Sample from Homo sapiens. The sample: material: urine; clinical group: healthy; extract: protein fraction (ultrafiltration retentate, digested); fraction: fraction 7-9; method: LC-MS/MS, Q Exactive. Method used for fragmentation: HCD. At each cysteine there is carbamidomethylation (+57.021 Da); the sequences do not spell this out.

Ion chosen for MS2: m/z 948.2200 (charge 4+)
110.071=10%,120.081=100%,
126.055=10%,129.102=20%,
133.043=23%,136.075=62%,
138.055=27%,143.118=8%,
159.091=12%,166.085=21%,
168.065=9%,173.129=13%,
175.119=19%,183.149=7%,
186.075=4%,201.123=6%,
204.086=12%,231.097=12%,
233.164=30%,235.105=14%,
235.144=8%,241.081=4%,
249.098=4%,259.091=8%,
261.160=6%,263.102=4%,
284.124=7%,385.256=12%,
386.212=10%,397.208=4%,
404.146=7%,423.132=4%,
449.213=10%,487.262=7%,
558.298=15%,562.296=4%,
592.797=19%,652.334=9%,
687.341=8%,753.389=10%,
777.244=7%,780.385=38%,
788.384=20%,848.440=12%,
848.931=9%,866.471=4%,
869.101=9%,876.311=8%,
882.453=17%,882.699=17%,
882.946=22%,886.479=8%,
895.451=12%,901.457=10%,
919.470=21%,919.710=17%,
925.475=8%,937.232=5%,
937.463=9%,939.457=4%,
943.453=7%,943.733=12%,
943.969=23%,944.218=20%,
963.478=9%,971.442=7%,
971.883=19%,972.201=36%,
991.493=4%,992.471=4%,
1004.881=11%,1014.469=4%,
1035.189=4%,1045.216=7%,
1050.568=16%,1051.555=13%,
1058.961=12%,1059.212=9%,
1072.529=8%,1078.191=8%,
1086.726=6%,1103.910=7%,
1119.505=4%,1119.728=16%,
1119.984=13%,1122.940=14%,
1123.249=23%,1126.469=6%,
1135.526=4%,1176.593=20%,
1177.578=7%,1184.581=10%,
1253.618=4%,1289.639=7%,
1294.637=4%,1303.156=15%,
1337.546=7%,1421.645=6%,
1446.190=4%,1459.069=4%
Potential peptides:
* DFCGCHVAWSGSQLRLPRPLPAVPGELTEATPNR selected as M+1: 70%
* DFCGCHVAWSGSQ(deam)LRLPRPLPAVPGELTEATPNR: 15%
The extra dalton could be deamidation or an isotope peak.
Protein: Alpha-N-acetylglucosaminidase (NAGLU, P54802)
Measured neutral mass: 3788.851 Da (M+1 peak)
Fragment assignments, taking the likeliest candidate: 110.071 is immonium H, 120.081 is immonium F, 133.043 is immonium C(cam), 159.091 is immonium W, 175.119 is y1, 235.105 is a2, 263.102 is b2, 284.124 is int(PGE), 386.212 is y3, 397.208 is int(PGEL), 423.132 is b3, 487.262 is y4, 558.298 is y5, 592.797 is y11++, 687.341 is y6, 777.244 is b6, 788.384 is y7, 869.101 is b23+++, 876.311 is b7, 882.453 is y32++++, 882.699 is y32++++ iso1, 882.946 is y32++++ iso2, 963.478 is b26+++, 1004.881 is y28+++, 1050.568 is y29+++, 1103.910 is y30+++, 1184.581 is y11, 1253.618 is b22++, 1294.637 is b23-NH3++, 1303.156 is b23++